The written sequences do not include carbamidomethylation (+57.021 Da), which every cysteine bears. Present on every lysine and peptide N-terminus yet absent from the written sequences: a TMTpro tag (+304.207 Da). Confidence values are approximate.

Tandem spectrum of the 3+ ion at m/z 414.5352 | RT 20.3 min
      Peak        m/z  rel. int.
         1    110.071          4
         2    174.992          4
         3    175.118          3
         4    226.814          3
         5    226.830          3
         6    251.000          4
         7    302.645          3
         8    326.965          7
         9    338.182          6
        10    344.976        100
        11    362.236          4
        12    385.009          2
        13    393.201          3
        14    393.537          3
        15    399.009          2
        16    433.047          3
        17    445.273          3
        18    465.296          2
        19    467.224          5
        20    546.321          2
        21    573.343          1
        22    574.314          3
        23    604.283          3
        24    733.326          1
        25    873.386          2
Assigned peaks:
y2 338.182
y3 467.224
b1 362.236
immonium H 110.071
prec-CH4SO+++ 13C 393.537
y4++ 302.645
prec-CH4SO+++ 393.201
b3-CH4SO 574.314
y4 604.283
y1 175.118
b2-CH4SO 445.273
y5 733.326
Proposed peptide: GM[Oxidation]EHEYR (prob. 0.99)
Modifications: oxidation on M2
Elemental formula: C46[13C]7H81N13[15N]2O17S
Error: +0.5 ppm
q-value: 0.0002
Species: Bdellovibrio bacteriovorus
Precursor neutral mass: 1240.584 Da

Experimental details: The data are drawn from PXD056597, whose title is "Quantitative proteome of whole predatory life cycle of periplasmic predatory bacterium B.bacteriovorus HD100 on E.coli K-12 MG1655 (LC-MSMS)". The sample was obtained from Bdellovibrio bacteriovorus HD100. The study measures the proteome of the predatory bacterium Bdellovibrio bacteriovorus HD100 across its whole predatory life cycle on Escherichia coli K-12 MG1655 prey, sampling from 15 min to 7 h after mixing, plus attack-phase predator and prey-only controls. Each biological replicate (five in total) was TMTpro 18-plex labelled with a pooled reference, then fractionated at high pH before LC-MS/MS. Sample details: strain: HD100 and K-12 MG1655; material: cell pellet; genotype: wild type; medium: Ca/HEPES buffer. For digestion, trypsin was used. Measured on Orbitrap Fusion Lumos.